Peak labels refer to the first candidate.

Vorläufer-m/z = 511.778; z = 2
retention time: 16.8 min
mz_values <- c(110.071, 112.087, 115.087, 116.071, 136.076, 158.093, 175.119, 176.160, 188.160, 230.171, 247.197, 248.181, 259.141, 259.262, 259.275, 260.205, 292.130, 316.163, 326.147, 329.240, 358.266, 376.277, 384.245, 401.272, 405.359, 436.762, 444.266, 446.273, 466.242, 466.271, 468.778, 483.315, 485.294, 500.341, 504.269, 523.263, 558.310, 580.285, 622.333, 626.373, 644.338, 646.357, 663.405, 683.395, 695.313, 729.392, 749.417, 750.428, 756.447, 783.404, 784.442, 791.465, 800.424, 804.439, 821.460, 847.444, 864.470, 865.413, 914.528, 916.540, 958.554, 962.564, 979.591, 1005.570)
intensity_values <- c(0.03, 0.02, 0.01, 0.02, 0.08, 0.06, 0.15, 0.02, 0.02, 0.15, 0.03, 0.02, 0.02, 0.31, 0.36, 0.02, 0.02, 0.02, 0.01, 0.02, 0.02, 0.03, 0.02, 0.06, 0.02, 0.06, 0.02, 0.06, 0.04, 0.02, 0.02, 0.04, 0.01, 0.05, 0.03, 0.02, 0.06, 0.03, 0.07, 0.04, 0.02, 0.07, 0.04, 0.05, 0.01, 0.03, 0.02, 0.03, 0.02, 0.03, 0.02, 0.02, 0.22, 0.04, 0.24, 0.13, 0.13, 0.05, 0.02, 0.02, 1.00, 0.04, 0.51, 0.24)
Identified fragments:
175.12  y1
446.27  y4
646.36  y6
158.09  y1-NH3
259.14  y2-NH3
316.16  y3-NH3
384.25  b2-CH4SO
626.37  b4-CH4SO
683.40  b5-CH4SO
729.39  b5-H2O
784.44  b6-CH4SO
112.09  imm(R-NH3)
230.17  intact tag
Top hit: [TMT6plex]-M[Oxidation]AEIGTR (very likely)
PTMs: a TMT 6/10/11-plex tag on the N-terminus and oxidation on M1
Theoretical neutral mass: 1021.5429 Da
Matched intensity: 14%
Bond coverage: 3 of 6
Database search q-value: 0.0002
Neutral mass: 1021.541 Da
Residues the ladder does not order: A2-E3, I4-T6

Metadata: This one is from Bacillus subtilis PY79. Proteins were subjected to digestion with trypsin. Analysis was carried out on Orbitrap Fusion.